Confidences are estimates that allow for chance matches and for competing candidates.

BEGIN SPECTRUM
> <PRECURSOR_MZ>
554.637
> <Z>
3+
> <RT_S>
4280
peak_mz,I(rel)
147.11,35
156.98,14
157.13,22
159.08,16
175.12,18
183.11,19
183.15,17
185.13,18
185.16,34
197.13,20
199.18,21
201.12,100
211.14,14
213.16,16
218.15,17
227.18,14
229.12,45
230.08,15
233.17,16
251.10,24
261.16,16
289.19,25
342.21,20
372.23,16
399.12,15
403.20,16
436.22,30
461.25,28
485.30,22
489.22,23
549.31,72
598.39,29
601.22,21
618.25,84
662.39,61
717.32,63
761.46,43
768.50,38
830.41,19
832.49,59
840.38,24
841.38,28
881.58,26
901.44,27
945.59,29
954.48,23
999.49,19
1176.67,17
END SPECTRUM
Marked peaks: y_1 = 147.11, internal LA-CO = 157.13, internal LA = 185.13, internal VL-CO = 185.16, internal LL-CO = 199.18, y_2-NH3 = 201.12, internal VL = 213.16, y_2 = 218.15, internal LL = 227.18, internal EV = 229.12, y_3 = 289.19, internal LM(+15.99)AA = 403.20, y_4 = 436.22, y_5-CH4SO = 485.30, b_5 = 489.22, y_5 = 549.31, y_6-CH4SO = 598.39, b_6-NH3 = 601.22, b_6 = 618.25, y_6 = 662.39, b_7 = 717.32, y_7 = 761.46, y_8-CH4SO = 768.50, b_8 = 830.41, y_8 = 832.49, y_9-CH4SO = 881.58, b_9 = 901.44, y_9 = 945.59
Likeliest peptide: M(+15.99)GGLNEVLAVLLM(+15.99)AAK
Est. probability: 99%
Molecular formula: C72H128N18O22S2; Calculated mass: 1660.8892 Da; Matched intensity: 73%; Backbone bonds with an ion: 11 of 15; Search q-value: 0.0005; Neutral mass: 1660.889 Da; Residues the ladder does not order: M1-N5

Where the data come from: Cleavage enzyme: trypsin. Tandem mass spectra were obtained on Orbitrap Fusion Lumos.